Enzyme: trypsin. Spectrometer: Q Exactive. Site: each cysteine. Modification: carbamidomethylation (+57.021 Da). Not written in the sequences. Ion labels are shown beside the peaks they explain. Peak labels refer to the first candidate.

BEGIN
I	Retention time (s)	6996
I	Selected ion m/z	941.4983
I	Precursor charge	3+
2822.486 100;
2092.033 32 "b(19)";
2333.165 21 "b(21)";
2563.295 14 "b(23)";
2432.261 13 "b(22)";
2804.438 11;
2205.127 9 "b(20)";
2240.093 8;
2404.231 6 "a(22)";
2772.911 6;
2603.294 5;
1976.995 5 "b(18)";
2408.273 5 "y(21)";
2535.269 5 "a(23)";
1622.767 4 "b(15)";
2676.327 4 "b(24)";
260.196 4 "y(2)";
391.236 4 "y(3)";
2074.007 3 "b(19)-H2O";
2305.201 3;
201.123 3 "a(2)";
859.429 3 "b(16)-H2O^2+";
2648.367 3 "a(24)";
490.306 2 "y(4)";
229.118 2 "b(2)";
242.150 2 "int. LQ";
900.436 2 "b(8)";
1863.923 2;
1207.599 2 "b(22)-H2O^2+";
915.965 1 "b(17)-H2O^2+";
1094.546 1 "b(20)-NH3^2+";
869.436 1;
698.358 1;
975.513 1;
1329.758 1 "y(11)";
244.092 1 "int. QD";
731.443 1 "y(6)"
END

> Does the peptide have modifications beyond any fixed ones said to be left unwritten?
No, none to report.

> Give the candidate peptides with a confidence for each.
EVADEVTRPRPAGDELLQDIQVMLK (confidence 0.99)

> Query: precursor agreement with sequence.
Taking 941.4954 as the calculated m/z, the error equals +3.1 ppm.

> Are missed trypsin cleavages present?
No missed sites.

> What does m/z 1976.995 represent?
Peak m/z 1976.995 -> b(18): the first 18 residues (EVADEVTRPRPAGDELLQ), charge 1+.

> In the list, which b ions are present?
b2, b8, b15, b18, b19, b20, b21, b22, b23 and b24.